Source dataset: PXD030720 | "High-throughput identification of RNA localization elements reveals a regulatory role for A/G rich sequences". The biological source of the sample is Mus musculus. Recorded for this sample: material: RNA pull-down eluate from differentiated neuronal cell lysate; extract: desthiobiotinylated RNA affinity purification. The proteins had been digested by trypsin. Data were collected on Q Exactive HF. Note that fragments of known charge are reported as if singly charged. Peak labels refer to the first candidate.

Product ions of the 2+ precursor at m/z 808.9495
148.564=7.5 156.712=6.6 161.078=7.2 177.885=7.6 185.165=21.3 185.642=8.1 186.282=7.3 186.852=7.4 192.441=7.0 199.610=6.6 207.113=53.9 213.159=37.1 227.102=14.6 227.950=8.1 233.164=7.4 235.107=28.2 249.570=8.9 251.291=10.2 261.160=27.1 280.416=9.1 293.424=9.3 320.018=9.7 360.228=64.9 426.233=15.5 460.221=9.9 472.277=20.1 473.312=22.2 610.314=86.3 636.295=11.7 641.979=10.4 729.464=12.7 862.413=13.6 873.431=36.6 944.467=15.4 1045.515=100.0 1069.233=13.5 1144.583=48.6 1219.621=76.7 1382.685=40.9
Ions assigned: {"472.277": "y4", "873.431": "y8", "944.467": "y9", "1045.515": "y10", "1144.583": "y11", "213.159": "b2", "360.228": "b3", "473.312": "b4", "185.165": "a2", "233.164": "int. IF-28", "261.160": "int. IF", "426.233": "int. TNPL"}
Peptide call: VIFIVTAGETNPLDK
How sure: 99%
Molecular formula: C74H121N17O23
Mass error: +1.4 ppm
Explained intensity: 46%
Backbone bonds with an ion: 7 of 14
Species: Mus musculus
Residues the ladder does not order: V1-I2, G8-N11, P12-K15